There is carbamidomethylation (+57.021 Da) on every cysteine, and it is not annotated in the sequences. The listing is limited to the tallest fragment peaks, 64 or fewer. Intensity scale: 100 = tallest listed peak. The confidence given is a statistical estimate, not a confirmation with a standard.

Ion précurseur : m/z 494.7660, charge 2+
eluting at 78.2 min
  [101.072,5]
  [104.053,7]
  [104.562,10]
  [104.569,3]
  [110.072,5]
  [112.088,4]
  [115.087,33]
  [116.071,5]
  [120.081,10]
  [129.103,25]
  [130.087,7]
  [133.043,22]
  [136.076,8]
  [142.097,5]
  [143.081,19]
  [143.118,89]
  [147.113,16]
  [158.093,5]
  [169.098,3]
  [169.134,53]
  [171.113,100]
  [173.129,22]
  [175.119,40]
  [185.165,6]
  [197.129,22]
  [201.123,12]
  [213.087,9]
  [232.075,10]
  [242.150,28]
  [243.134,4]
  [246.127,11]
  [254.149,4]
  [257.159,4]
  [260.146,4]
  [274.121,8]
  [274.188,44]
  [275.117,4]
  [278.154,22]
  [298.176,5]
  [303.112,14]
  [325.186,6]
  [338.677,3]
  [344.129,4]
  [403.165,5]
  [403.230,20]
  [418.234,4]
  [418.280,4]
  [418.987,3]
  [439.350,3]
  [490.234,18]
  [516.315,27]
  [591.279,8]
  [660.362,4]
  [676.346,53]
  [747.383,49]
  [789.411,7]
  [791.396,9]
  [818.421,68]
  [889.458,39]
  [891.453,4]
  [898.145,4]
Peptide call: VAAACIEVR (confident, 99%)
Modified residues: only the fixed ones
Calculated monoisotopic mass: 987.5172 Da
Precursor mass error: +0.3 ppm
Backbone bonds with an ion: 8 of 8
Protein's organism: Bordetella bronchiseptica
Order not fixed by the main ion series: none
Peak identities:
  [101.072,5] <none>
  [104.053,7] <none>
  [104.562,10] <none>
  [104.569,3] <none>
  [110.072,5] <none>
  [112.088,4] <imm. R-NH3>
  [115.087,33] <internal AA-CO>
  [116.071,5] <none>
  [120.081,10] <none>
  [129.103,25] <none>
  [130.087,7] <none>
  [133.043,22] <imm. C(cam)>
  [136.076,8] <none>
  [142.097,5] <none>
  [143.081,19] <internal AA>
  [143.118,89] <a2+>
  [147.113,16] <none>
  [158.093,5] <y1-NH3+>
  [169.098,3] <none>
  [169.134,53] <none>
  [171.113,100] <b2+>
  [173.129,22] <none>
  [175.119,40] <y1+>
  [185.165,6] <none>
  [197.129,22] <none>
  [201.123,12] <none>
  [213.087,9] <none>
  [232.075,10] <internal AC>
  [242.150,28] <b3+>
  [243.134,4] <internal IE>
  [246.127,11] <internal CI-CO>
  [254.149,4] <none>
  [257.159,4] <y2-NH3+>
  [260.146,4] <none>
  [274.121,8] <internal CI>
  [274.188,44] <y2+>
  [275.117,4] <none>
  [278.154,22] <none>
  [298.176,5] <none>
  [303.112,14] <internal AAC>
  [325.186,6] <none>
  [338.677,3] <y5++>
  [344.129,4] <none>
  [403.165,5] <internal CIE>
  [403.230,20] <y3+>
  [418.234,4] <none>
  [418.280,4] <none>
  [418.987,3] <none>
  [439.350,3] <none>
  [490.234,18] <none>
  [516.315,27] <y4+>
  [591.279,8] <none>
  [660.362,4] <none>
  [676.346,53] <y5+>
  [747.383,49] <y6+>
  [789.411,7] <none>
  [791.396,9] <none>
  [818.421,68] <y7+>
  [889.458,39] <y8+>
  [891.453,4] <none>
  [898.145,4] <none>

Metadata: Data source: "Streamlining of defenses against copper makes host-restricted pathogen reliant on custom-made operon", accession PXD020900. Species: Bordetella bronchiseptica. Sample conditions: material: cells; medium: Stainer-Scholte medium. The peptides come from proteins digested with trypsin. Acquired on Q Exactive.